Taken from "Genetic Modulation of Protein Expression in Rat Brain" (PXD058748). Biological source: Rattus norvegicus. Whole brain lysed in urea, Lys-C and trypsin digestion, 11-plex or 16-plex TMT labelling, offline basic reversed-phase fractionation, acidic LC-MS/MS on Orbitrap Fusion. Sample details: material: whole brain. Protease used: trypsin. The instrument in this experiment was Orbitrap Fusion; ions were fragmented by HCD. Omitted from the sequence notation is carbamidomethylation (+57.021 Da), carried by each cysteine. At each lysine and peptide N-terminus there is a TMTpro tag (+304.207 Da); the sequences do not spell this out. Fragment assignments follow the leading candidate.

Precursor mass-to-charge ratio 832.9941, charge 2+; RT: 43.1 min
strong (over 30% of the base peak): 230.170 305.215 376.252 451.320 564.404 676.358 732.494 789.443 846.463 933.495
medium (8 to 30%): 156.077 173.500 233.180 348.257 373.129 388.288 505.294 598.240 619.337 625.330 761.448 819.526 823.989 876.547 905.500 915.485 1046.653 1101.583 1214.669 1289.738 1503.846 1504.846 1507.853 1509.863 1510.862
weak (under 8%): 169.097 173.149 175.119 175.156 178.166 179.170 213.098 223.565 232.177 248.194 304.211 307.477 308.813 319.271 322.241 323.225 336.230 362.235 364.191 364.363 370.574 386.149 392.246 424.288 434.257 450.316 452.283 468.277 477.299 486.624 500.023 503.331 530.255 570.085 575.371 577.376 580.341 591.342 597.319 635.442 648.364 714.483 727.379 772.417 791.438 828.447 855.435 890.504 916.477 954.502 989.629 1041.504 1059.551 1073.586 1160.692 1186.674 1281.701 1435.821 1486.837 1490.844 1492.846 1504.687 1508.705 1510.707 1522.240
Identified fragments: y1 451.32 | y2 564.40 | y3 635.44 | y4 732.49 | y5 819.53 | y6 876.55 | y7 989.63 | y8 1046.65 | y9 1160.69 | y10 1289.74 | b1 376.25 | b2 505.29 | b3 619.34 | b4 676.36 | b5 789.44 | b6 846.46 | b7 933.50 | b9 1101.58 | b10 1214.67 | y4-H2O 714.48 | b5-NH3 772.42 | b6-H2O 828.45 | b7-H2O 915.49 | b7-NH3 916.48 | a1 348.26 | a2 477.30 | a3 591.34 | a4 648.36 | a5 761.45 | a7 905.50 | a9 1073.59 | a10 1186.67 | prec-H2O^2 823.99 | PA internal 169.10 | intact tag 305.22
Proposed peptide: AENGLGSPAIK
Confidence: near certain
Next best: none in contention
Monoisotopic mass: 1663.9754 Da; Precursor mass error: -1.1 ppm; Cleavages seen: 10 of 10; Protein match: MAM domain-containing glycosylphosphatidylinositol anchor protein 2 (Mdga2, P60756); Residues: 112-122; Species: Rattus norvegicus; Order not fixed by the main ion series: none